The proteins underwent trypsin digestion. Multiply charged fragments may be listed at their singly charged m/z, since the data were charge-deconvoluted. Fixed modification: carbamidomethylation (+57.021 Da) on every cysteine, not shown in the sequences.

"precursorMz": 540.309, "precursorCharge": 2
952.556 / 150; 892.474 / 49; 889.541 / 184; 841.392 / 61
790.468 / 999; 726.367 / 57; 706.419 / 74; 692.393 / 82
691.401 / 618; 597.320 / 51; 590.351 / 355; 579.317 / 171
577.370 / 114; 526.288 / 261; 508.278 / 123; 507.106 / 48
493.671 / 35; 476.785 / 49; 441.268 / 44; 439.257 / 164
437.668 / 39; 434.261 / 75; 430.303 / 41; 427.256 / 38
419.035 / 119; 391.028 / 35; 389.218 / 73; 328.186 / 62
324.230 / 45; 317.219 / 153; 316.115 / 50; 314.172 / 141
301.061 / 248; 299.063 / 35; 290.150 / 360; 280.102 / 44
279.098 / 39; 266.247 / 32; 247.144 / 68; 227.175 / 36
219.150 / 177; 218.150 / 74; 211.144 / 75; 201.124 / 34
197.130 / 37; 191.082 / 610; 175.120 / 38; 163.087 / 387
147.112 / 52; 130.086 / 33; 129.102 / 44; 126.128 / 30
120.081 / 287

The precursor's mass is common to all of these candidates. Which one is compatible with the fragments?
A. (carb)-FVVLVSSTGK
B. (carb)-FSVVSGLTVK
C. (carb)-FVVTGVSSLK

The answer is C, (carb)-FVVTGVSSLK. b and y ion matches: 7 for A, 3 for B and 9 for C.

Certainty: highly likely, 90%
Fragment ions:
y8	790.468
y7	691.401
b1	191.082
a1	163.087
b2	290.150
y6	590.351
imm. F	120.081
y9	889.541
y4	434.261
b3	389.218
y1	147.112
y1-H2O	129.102
int. VT	201.124
y1-NH3	130.086